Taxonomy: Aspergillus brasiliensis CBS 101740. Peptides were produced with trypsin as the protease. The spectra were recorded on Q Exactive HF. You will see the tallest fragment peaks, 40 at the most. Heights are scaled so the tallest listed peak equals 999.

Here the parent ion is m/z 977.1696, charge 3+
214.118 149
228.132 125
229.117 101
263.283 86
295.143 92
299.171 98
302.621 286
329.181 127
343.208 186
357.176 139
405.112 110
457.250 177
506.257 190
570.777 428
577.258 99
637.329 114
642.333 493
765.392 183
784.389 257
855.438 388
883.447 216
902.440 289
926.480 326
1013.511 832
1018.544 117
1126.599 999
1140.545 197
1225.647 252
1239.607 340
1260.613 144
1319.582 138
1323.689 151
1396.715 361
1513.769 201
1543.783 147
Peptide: ADGIKPSDVQEVFFGNVLSANVGQNPAR - very strong, 99%
Theoretical neutral mass: 2928.4730 Da | Precursor mass error: +4.8 ppm | Share of listed intensity explained: 80% | From protein: acetyl-CoA C-acetyltransferase (ASPBRDRAFT_54834, A0A1L9UIZ2) | Position in protein: 44-71 | Organism: Aspergillus brasiliensis | Observed mass: 2928.487 Da
Peak labels:
m/z 214.118: NV internal
m/z 228.132: VQ internal
m/z 229.117: EV internal
m/z 295.143: FF internal
m/z 329.181: a4
m/z 343.208: y3
m/z 357.176: b4
m/z 457.250: y4
m/z 506.257: b10(2+)
m/z 570.777: b11(2+)
m/z 642.333: y6
m/z 784.389: b8
m/z 855.438: y8
m/z 883.447: b9
m/z 902.440: b17(2+)
m/z 926.480: y9
m/z 1013.511: y10
m/z 1126.599: y11
m/z 1140.545: b11
m/z 1225.647: y12
m/z 1239.607: b12
m/z 1396.715: y14
m/z 1543.783: y15